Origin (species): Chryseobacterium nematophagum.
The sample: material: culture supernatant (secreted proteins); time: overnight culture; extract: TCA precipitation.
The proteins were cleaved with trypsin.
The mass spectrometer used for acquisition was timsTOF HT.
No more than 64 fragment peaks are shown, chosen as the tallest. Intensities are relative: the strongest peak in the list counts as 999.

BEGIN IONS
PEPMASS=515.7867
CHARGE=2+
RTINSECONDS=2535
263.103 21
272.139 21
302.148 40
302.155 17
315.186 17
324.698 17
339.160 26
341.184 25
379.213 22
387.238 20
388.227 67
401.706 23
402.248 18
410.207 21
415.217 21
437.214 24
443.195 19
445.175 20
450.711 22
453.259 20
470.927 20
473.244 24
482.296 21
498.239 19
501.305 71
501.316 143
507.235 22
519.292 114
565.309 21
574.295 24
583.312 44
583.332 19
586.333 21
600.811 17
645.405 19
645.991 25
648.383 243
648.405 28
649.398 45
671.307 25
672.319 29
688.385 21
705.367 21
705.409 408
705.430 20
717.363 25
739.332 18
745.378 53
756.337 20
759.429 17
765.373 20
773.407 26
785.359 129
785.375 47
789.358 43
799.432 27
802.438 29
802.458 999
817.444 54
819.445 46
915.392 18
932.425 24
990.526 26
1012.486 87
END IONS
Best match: DIPGFIVNR
Conf.: near certain
Elemental formula: C47H75N13O13
Monoisotopic mass: 1029.5607 Da
Matched intensity: 54%
Cleavages seen: 5 of 8
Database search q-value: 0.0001
Order not fixed by the main ion series: D1-I2, V7-R9
Ions assigned:
272.139 y2-NH3
302.148 internal PGF
324.698 y5(2+)
388.227 y3
501.316 y4
648.383 y5
688.385 y6-NH3
705.409 y6
802.458 y7